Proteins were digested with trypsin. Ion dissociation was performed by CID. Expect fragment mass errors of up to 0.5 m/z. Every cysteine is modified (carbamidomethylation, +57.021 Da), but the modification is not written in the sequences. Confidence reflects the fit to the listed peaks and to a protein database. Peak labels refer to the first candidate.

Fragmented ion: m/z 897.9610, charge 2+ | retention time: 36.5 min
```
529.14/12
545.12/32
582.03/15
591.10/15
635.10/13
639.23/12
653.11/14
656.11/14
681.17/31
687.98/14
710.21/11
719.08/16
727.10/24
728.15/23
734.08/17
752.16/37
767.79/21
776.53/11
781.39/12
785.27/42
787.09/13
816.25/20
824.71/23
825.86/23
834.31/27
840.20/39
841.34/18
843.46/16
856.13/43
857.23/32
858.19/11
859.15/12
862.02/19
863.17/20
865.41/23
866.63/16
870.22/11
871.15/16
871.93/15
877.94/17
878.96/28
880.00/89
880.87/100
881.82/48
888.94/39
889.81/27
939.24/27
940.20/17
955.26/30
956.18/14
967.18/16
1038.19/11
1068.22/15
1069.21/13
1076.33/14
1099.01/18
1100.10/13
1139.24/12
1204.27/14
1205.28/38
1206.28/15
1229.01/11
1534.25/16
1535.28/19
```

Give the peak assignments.
591.10 (y5); 719.08 (y6 +Q); 856.13 (y7 +H); 955.26 (y8 +V); 1068.22 (y9 +I); 1205.28 (y10 +H); 727.10 (b6); 840.20 (b7 +I); 939.24 (b8 +V); 1076.33 (b9 +H); 1204.27 (b10 +Q); 888.94 (prec-18^2); 841.34 (b7 iso1); 940.20 (b8 iso1); 956.18 (y8 iso1); 1069.21 (y9 iso1); 1206.28 (y10 iso1)

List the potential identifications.
YALELHIVHQSQDNK [0.99]

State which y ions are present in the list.
y5, y6, y7, y8, y9 and y10.

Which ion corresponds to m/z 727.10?
The peak at m/z 727.10 comes from b6, that is, the first 6 residues (YALELH), charge 1+.

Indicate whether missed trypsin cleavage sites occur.
None.

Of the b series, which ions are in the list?
b6, b7, b8, b9 and b10.